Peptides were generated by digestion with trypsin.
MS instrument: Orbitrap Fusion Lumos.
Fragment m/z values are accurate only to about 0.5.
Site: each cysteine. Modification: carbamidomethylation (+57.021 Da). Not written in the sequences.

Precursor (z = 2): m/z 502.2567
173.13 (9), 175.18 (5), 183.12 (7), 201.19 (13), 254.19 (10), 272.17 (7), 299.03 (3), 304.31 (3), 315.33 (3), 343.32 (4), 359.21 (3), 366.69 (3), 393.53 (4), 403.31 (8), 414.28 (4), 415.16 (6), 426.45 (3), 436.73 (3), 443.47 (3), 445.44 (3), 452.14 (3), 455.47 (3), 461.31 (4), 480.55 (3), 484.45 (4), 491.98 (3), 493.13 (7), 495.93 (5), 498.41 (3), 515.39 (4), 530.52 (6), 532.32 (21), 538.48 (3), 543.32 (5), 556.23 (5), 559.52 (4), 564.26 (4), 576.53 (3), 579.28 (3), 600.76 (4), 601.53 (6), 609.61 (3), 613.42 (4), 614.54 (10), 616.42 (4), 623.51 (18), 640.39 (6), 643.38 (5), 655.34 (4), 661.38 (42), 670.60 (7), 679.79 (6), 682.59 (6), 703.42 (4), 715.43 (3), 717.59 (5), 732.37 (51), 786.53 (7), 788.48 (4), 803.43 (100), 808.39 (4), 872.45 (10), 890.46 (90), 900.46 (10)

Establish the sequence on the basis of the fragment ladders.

Precursor record: m/z 502.2567 | charge 2+ | neutral mass 1002.499 Da.

The y-ion series, read from the C-terminus, with a start of 19.018 (water plus a proton):
y1 175.18: +156.16 = R
y2 304.31: +129.13 = E
y3 403.31: +99.00 = V
y4 532.32: +129.01 = E
y5 661.38: +129.06 = E
y6 732.37: +70.99 = A
y7 803.43: +71.06 = A
y8 890.46: +87.03 = S
MH+ minus the last y ion: 113.05 = L/I

b series, N-terminal end first, starting from the mass of a proton (1.007):
b2 201.19: +200.18 = a gap that fits A + E, or L/I + S, or T + V (order open)
b3 272.17: +70.98 = A
b4 343.32: +71.15 = A

Match = LSAAEEVER, mass (calc.) = 1002.498 Da. The mass differences alone cannot distinguish L from I.

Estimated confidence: 0.99
Ion assignments:
173.13 a2
175.18 y1
183.12 b2-H2O
201.19 b2
254.19 b3-H2O
272.17 b3
304.31 y2
343.32 b4
403.31 y3
532.32 y4
643.38 y5-H2O
661.38 y5
732.37 y6
803.43 y7
872.45 y8-H2O
890.46 y8